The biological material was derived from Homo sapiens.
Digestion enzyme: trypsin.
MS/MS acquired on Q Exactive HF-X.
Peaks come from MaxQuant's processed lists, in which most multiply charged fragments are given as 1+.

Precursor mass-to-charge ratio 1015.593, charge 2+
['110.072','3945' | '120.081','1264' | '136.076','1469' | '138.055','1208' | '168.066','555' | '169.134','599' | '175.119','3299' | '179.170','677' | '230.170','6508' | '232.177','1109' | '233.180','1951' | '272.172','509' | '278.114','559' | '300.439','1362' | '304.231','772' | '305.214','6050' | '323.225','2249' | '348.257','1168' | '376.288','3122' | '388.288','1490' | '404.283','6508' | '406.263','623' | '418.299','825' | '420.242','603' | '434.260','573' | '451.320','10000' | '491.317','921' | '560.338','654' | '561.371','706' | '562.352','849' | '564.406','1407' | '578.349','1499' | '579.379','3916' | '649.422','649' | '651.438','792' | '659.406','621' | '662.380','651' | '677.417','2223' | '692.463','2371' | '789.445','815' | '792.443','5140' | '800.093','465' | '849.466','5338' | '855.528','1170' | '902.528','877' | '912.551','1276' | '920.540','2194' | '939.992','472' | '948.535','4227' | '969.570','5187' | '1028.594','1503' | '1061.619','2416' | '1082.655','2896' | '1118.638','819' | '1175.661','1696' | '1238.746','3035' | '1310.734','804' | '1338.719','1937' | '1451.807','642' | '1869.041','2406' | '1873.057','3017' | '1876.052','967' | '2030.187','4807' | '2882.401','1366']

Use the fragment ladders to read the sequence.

Given a precursor m/z of 1015.593 and a charge of 2+, the neutral mass equals 2029.171 Da.

The y series goes from the C-terminus, and its starting value is water plus a proton (19.018):
y1 451.320: +432.302 = K(+304.21)
y2 579.379: +128.059 = Q
y3 692.463: +113.084 = L/I
y4 855.528: +163.065 = Y
y5 912.551: +57.023 = G
y6 969.570: +57.019 = G
y7 1082.655: +113.085 = L/I
y? 1238.746: +156.091 = a mass that would fit R, or G + V
From the end of the y ladder to the whole peptide (MH+): 791.43 = unidentified residues

From the N-terminus, the b series, with one proton (1.007) as its origin:
b1 404.283: +403.276 = V with the terminal +304.21
b2 491.317: +87.034 = S
b3 578.349: +87.032 = S
b4 677.417: +99.068 = V
b5 792.443: +115.026 = D
b6 849.466: +57.023 = G
b7 948.535: +99.069 = V
b8 1061.619: +113.084 = L/I
b9 1118.638: +57.019 = G
b10 1175.661: +57.023 = G
b11 1338.719: +163.058 = Y
b12 1451.807: +113.088 = L/I
MH+ - H2O - last b ion: 560.36 = a mass that would fit K(+304.21) + Q

The peptide matched here is [TMTpro]-VSSVDGVLGGYIQK[TMTpro]; its mass is calculated as 2029.170 Da. These steps cannot tell L from I.

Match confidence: very strong, 99%
Fragment matches: imm. Y = 136.076 | int GGY = 278.114 | cleaved tag = 305.214 | a1 = 376.288 | b1 = 404.283 | y1 = 451.320 | b2 = 491.317 | b3-H2O = 560.338 | y2-H2O = 561.371 | y2-NH3 = 562.352 | b3 = 578.349 | y2 = 579.379 | a4 = 649.422 | b4-H2O = 659.406 | b4 = 677.417 | y3 = 692.463 | b5 = 792.443 | b6 = 849.466 | y4 = 855.528 | y5 = 912.551 | a7 = 920.540 | b7 = 948.535 | y6 = 969.570 | b8 = 1061.619 | y7 = 1082.655 | b9 = 1118.638 | b10 = 1175.661 | y9 = 1238.746 | a11 = 1310.734 | b11 = 1338.719 | b12 = 1451.807 | parent = 2030.187